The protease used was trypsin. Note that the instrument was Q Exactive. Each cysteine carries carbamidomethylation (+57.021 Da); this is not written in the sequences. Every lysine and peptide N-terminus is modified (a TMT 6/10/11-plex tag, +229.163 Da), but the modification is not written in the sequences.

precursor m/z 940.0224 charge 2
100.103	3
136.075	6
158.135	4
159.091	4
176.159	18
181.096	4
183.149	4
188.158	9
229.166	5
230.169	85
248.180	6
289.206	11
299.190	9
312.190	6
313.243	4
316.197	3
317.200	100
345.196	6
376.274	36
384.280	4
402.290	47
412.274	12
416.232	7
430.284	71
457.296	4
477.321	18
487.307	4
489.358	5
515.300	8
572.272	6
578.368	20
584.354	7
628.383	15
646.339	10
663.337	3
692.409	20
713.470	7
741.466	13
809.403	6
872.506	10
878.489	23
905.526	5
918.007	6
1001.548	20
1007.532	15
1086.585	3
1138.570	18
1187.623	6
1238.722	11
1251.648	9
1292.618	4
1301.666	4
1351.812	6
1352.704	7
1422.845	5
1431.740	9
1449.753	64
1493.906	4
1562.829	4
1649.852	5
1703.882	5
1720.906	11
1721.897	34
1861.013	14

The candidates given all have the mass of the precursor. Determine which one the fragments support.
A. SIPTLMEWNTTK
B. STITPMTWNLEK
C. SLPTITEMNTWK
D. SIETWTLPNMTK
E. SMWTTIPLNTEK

Final answer: A, SIPTLMEWNTTK. How many b and y ions match? 19 for A, 3 for B, 10 for C, 6 for D and 3 for E.

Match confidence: secure
Identified fragments:
376.274 y1
477.321 y2
578.368 y3
692.409 y4
878.489 y5
1007.532 y6
1138.570 y7
1251.648 y8
1352.704 y9
1449.753 y10
1562.829 y11
317.200 b1
430.284 b2
628.383 b4
741.466 b5
872.506 b6
1001.548 b7
1187.623 b8
1301.666 b9
1431.740 y10-H2O
412.274 b2-H2O
289.206 a1
402.290 a2
713.470 a5
312.190 internal-IPT
572.272 internal-PTLME
159.091 imm W
230.169 cleaved tag